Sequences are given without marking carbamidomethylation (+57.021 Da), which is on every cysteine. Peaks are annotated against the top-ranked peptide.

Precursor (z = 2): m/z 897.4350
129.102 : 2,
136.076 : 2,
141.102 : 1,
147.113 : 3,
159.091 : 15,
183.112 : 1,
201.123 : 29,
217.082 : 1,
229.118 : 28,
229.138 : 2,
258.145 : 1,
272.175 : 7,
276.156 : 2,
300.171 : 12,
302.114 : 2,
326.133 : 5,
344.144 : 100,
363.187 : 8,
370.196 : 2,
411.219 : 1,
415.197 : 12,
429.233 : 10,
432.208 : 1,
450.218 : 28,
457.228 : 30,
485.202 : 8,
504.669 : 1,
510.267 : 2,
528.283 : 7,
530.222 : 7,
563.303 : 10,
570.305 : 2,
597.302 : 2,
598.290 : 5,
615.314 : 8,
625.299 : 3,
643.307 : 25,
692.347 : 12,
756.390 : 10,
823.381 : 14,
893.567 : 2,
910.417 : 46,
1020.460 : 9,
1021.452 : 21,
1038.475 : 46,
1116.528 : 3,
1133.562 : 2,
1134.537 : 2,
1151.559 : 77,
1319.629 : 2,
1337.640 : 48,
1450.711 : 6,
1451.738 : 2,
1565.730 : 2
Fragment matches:
147.113  y1 +K
276.156  y2 +E
363.187  y3 +S
450.218  y4 +S
692.347  y6 +E[+14.0157]V
823.381  y7 +M
910.417  y8 +S
1038.475  y9 +Q
1151.559  y10 +L
1337.640  y11 +W
1450.711  y12 +L
229.118  b2 +DL
344.144  b3 +D
457.228  b4 +L
643.307  b5 +W
756.390  b6 +L
129.102  y1-H2O
258.145  y2-H2O
432.208  y4-H2O
1020.460  y9-H2O
1021.452  y9-NH3
1134.537  y10-NH3
1319.629  y11-H2O
326.133  b3-H2O
625.299  b5-H2O
201.123  a2
429.233  a4
615.314  a5
217.082  internal-SE
272.175  internal-LW-CO
300.171  internal-LW
415.197  internal-DLW
528.283  internal-LDLW
159.091  imm W
Top candidate: DLDLWLQSME[+14.0157]VSSEK
P(correct): 40%
Other contenders: none close
Precursor neutral mass: 1792.855 Da

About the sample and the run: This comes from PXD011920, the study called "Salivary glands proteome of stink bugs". Experimental condition: material: salivary glands (mature females); extract: soluble protein, trypsin digest. Protease used: trypsin. Spectra were acquired on Q Exactive Plus.